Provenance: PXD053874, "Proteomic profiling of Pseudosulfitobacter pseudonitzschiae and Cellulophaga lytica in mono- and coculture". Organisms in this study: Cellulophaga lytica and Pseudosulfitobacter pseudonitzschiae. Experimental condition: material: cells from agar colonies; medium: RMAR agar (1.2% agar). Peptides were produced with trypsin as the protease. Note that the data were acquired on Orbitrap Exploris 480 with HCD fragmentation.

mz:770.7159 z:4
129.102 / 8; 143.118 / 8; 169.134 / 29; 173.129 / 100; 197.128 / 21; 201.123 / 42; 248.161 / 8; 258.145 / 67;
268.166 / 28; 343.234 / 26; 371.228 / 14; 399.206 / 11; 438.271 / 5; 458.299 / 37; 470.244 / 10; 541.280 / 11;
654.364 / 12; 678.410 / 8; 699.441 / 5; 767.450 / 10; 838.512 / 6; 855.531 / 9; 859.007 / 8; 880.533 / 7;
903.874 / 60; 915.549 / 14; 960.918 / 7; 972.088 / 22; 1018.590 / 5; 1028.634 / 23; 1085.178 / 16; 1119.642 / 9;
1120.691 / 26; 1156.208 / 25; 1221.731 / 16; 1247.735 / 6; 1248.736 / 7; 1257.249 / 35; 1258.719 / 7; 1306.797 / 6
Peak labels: 248.161: y2 +TK; 458.299: y4 +PI; 699.441: y6 +QI; 855.531: y8 +GV; 1018.590: y9 +Y; 1119.642: y10 +T; 1247.735: y11 +K; 859.007: y15++; 915.549: y16++ +L; 972.088: y17++ +I; 1028.634: y18++ +L; 1085.178: y19++ +L; 1120.691: y20++ +A; 1156.208: y21++ +A; 1221.731: y22++ +M; 1257.249: y23++ +A; 838.512: y23+++; 1306.797: y24++ +V; 903.874: y25+++ +P; 201.123: b2 +TV; 258.145: b3 +G; 371.228: b4 +L; 129.102: y1-H2O; 343.234: y3-H2O; 1248.736: y23-NH3++; 173.129: a2; 169.134: internal-PV-CO; 197.128: internal-PV; 268.166: internal-GLP; 399.206: internal-PVAM; 438.271: internal-VQIP; 470.244: internal-PVAMA; 541.280: internal-PVAMAA
Possible peptides:
* TVGLPVAMAALLILNNKIKTYGVQIPITK [99%]
PTMs: none
Theoretical neutral mass: 3078.8243 Da
Matched intensity: 92%
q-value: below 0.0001
Source protein: Saccharopine dehydrogenase (NADP(+), L-lysine-forming) (Celly_0913, F0RDJ7)
Protein positions: 395-423
Observed mass: 3078.834 Da